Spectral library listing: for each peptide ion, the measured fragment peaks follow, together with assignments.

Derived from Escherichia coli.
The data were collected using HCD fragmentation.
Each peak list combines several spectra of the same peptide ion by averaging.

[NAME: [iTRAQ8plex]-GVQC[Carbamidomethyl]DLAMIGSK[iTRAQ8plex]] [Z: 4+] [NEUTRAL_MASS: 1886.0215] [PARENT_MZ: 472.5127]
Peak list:
101.072   29.7 Imm-Q
102.055   8.1
103.055   11.6
104.053   49.0 Imm-M
110.072   17.5
127.087   7.5
129.066   11.1
129.103   12.8
133.044   15.7 Imm-C(cam)
136.077   14.6
139.087   13.6
141.093   8.3
141.103   12.8
143.100   19.3
145.100   21.2
145.110   10.8
147.109   15.9
149.117   17.1
153.109   42.7
157.098   11.5
158.082   8.1
160.089   9.8
162.095   8.6
163.098   19.2
163.112   12.2
165.118   9.3
166.102   50.2
169.134   7.4
175.120   16.0
180.118   10.7
201.124   10.8
201.184   55.2
203.185   14.9
205.191   21.2
215.121   7.7
217.137   14.2
219.194   50.5
221.194   13.7
223.202   15.5
229.118   10.7
249.052   9.1
269.678   9.3 y2++
276.066   25.1
295.184   8.9
300.156   10.6 internal DLA
305.211   27.8 cleaved tag
362.232   100.0 b1+
387.098   13.6
389.148   14.0 internal C[Carbamidomethyl]DL
433.308   20.2 a2+
451.317   79.4 y1+
452.331   11.7
461.301   59.6 b2+
538.348   17.1 y2+
560.296   32.6
577.363   12.2 y3-H2O+
589.360   22.6 b3+
595.371   55.4 y3+
598.386   25.6
645.389   20.2
673.385   30.5
708.464   9.3
864.419   42.1 b5+
1048.545   14.6 b7+
Conf.: 99%

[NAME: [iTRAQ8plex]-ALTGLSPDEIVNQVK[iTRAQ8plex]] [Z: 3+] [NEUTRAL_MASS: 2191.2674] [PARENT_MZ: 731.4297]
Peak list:
101.072   11.5 Imm-Q
102.056   16.0 Imm-E
110.072   22.4
132.077   9.9
136.077   10.8
139.087   12.4
141.094   9.7
141.103   9.4
143.101   16.7
145.101   14.8
145.110   12.3
147.110   16.1
149.117   12.8
155.082   7.8
157.098   8.0 internal SP-CO
159.093   5.9
161.111   6.4
163.099   6.7
163.112   7.5
166.102   11.0
175.120   9.8
185.093   10.9 internal SP
197.129   5.9
201.184   42.7
203.185   14.6
205.191   17.9
213.088   45.1 internal PD
214.120   7.3 internal VN
219.195   41.3
221.195   14.0
223.202   16.1
226.083   8.2
243.111   17.6 internal NQ
259.095   6.3
300.121   12.2 internal SPD
305.211   22.9 cleaved tag
314.136   9.8
323.222   10.7
342.132   63.4 internal PDE
342.178   9.5 internal VNQ
376.248   39.7 b1+
424.265   7.5
427.222   6.2
429.165   13.6 internal SPDE
451.318   100.0 y1+
455.215   9.2 internal PDEI
489.334   26.1 b2+
550.386   46.9 y2+
590.382   14.8 b3+
647.404   28.7 b4+
660.434   7.8 y3-H2O+
661.419   13.7 y3-NH3+
678.446   10.2 y3+
760.489   45.7 b5+
775.463   8.2 y4-NH3+
792.490   32.0 y4+
829.509   20.1 b6-H2O+
847.521   72.2 b6+
874.532   6.4 y5-NH3+
891.559   14.7 y5+
1059.601   15.9 b8+
1160.648   7.7 a9+
1188.645   50.6 b9+
1301.728   11.9 b10+
Conf.: 99%